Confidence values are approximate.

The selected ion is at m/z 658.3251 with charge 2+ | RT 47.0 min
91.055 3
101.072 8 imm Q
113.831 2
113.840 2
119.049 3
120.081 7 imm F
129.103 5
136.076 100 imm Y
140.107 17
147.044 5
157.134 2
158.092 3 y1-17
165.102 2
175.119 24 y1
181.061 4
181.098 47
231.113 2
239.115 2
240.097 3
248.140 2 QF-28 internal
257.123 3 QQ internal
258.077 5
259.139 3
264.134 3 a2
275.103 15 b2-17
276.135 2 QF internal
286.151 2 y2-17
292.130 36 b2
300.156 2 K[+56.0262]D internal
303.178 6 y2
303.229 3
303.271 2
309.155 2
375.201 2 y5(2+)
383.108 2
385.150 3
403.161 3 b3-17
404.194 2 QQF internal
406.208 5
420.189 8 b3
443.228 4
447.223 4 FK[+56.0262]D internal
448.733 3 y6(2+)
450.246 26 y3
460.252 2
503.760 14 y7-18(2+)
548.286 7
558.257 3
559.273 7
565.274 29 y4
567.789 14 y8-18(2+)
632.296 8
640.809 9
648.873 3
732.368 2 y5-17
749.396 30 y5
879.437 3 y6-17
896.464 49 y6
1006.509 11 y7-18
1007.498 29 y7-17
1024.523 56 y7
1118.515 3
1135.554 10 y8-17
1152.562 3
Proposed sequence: YQQFK[+56.0262]DFQR [0.90]
Calculated monoisotopic mass: 1314.6357 Da
Mass error: -0.0 ppm
Matched intensity: 75%
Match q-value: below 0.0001
Measured neutral mass: 1314.636 Da

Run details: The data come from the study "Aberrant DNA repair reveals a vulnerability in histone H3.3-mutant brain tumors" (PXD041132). The sample analysed here came from Homo sapiens. Enzymatic digestion was performed using trypsin. MS instrument: Q Exactive HF | fragmentation: HCD.